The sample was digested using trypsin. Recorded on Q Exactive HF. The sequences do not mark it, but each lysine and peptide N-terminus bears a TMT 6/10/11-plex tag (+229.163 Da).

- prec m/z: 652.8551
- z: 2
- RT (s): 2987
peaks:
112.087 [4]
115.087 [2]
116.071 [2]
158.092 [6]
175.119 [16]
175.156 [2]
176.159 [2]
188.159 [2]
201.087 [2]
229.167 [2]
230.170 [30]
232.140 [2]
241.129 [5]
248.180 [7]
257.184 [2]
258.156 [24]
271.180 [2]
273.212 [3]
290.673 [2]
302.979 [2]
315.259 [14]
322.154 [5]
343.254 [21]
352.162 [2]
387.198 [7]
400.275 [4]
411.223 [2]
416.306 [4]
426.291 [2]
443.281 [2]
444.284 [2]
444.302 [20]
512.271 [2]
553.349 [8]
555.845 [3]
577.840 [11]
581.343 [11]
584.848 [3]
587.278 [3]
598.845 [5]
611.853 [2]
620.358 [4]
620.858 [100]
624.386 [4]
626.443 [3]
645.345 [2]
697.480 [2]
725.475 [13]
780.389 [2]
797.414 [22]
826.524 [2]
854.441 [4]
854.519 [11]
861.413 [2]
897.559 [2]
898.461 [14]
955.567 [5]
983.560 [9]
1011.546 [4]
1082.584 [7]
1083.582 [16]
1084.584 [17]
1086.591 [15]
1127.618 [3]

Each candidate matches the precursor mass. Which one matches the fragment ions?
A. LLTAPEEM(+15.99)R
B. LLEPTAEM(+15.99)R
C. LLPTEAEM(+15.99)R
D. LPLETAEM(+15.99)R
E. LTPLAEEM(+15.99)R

Final answer: E, LTPLAEEM(+15.99)R. Matched b and y ions: 6 for A, 5 for B, 5 for C, 5 for D and 8 for E.

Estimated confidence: 99%
Marked peaks:
620.858,p-CH4SO(2+)
230.170,cleaved tag
258.156,y2-CH4SO
797.414,y7-CH4SO
343.254,b1
444.302,b2
175.119,y1
898.461,y8-CH4SO
315.259,a1
725.475,b5
854.519,b6
983.560,b7
387.198,y3-CH4SO
158.092,y1-NH3
322.154,y2
955.567,a7
112.087,R-NH3 immonium
416.306,a2
587.278,y5-CH4SO
826.524,a6
411.223,internal PLAE
861.413,y7
426.291,b2-H2O
697.480,a5